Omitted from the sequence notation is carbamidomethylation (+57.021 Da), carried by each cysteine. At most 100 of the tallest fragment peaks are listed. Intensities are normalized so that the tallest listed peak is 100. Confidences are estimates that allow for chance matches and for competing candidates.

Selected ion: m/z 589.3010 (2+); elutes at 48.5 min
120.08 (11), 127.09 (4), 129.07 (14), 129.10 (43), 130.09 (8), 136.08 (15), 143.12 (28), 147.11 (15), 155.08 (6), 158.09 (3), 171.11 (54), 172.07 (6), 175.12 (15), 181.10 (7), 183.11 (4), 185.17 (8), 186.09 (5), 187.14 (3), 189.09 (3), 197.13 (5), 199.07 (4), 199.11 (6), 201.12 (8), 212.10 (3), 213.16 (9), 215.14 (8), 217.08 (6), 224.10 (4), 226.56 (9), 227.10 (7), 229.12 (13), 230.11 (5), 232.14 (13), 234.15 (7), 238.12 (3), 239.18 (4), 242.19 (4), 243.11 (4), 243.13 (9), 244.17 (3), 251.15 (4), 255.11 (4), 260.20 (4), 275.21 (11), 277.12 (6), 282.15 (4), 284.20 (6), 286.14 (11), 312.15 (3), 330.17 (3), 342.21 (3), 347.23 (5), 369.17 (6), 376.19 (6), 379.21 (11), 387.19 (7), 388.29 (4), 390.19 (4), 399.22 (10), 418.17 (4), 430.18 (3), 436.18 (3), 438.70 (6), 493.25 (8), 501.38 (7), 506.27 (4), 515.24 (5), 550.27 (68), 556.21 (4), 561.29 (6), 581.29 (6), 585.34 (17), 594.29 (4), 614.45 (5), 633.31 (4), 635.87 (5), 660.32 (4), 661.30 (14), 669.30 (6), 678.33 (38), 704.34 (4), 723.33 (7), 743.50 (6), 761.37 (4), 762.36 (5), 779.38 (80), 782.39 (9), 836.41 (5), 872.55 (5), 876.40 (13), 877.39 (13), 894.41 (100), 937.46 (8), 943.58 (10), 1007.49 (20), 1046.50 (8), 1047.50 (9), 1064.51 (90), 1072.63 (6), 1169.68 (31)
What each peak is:
894.41 y8
1064.51 y10
779.38 y7
550.27 y5
171.11 b2
678.33 y6
143.12 a2
1007.49 y9
175.12 y1
661.30 y6-NH3
229.12 int. LD
232.14 y2
877.39 y8-NH3
876.40 y8-H2O
120.08 immonium F
286.14 int. GLD
379.21 y3
399.22 b4
1047.50 y10-H2O+i
1046.50 y10-H2O
201.12 int. LD-CO
493.25 y4
387.19 int. GLDT
217.08 int. DT
438.70 y8-H2O^2
284.20 b3
172.07 int. GN
762.36 y7-NH3
230.11 int. TQ
186.09 int. QG
390.19 y7^2
199.07 int. DT-H2O
761.37 y7-H2O
189.09 int. DT-CO
212.10 int. TQ-H2O
158.09 y1-NH3
Peptide candidates: {"IGLDTQGNFGR": "very strong, 99%"}
Molecular formula: C50H80N16O17
Calculated monoisotopic mass: 1176.5887 Da
Precursor error: -1.1 ppm
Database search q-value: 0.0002
Species: Fervidobacterium pennivorans
Measured neutral mass: 1176.587 Da
Order taken from the database: none

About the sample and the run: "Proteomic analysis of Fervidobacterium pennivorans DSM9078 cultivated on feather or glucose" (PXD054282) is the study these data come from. The sample is from Fervidobacterium pennivorans DSM 9078. Recorded for this sample: strain: DSM 9078; genome: CP003260. The digest was prepared with trypsin. Instrument of acquisition: Orbitrap Exploris 480.